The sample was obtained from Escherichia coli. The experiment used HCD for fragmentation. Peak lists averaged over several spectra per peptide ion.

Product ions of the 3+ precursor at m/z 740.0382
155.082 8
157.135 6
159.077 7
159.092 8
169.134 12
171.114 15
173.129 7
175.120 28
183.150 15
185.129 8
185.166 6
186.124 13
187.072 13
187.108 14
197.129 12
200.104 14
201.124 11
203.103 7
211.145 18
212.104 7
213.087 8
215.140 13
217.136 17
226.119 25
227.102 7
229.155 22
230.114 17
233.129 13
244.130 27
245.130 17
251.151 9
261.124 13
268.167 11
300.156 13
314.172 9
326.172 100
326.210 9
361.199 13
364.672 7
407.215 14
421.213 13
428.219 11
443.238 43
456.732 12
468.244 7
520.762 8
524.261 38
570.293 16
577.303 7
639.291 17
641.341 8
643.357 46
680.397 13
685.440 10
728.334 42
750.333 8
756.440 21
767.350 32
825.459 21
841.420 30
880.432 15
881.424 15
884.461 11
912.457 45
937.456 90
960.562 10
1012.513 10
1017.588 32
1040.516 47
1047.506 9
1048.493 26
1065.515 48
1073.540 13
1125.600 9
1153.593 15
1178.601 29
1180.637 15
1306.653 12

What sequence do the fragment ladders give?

The precursor at m/z 740.0382 with charge 3+ has a neutral mass of 2217.093 Da.

y ladder, starting at 19.018 for water plus a proton, read from the C-terminus:
y1 175.120: +156.102 = R
y2 361.199: +186.079 = W
y3 524.261: +163.062 = Y
y4 639.291: +115.030 = D
y5 767.350: +128.059 = Q
y6 880.432: +113.082 = L/I
y7 937.456: +57.024 = G
y8 1065.515: +128.059 = Q
y9 1178.601: +113.086 = L/I
y10 1306.653: +128.052 = Q
Delta (MH+ - last y): 911.45 = a gap that this step does not resolve

b series, read from the N-terminus, starting from a proton (1.007):
b ion 728.334: +727.327 = a gap that this step does not resolve
b ion 841.420: +113.086 = L/I
b ion 912.457: +71.037 = A
b ion 1040.516: +128.059 = Q
b ion 1153.593: +113.077 = L/I

That gives [727.327 Da]LAQLQGLQDYWR; these steps do not settle the rest. Each L may be isoleucine.

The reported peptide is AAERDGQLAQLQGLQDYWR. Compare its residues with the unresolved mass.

AAERDGQ weighs 727.325, for the gap of 727.327.
The peptide's calculated mass is 2217.093 Da.

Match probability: 99%
Marked peaks:
937.456: y7
1065.515: y8
1040.516: b10
912.457: b9
728.334: b7
524.261: y3
767.350: y5
841.420: b8
1178.601: y9
175.120: y1
244.130: a3
1048.493: y8-NH3
639.291: y4
881.424: y6 M+1
171.114: int. GL
1153.593: b11
880.432: y6
200.104: int. AQ
361.199: y2
421.213: b8++
1306.653: y10
456.732: b9++
884.461: a9
1012.513: a10
1047.506: y8-H2O
1125.600: a11
185.129: int. LA
159.092: immonium W
520.762: b10++
364.672: b7++
577.303: b11++
157.135: int. LA-CO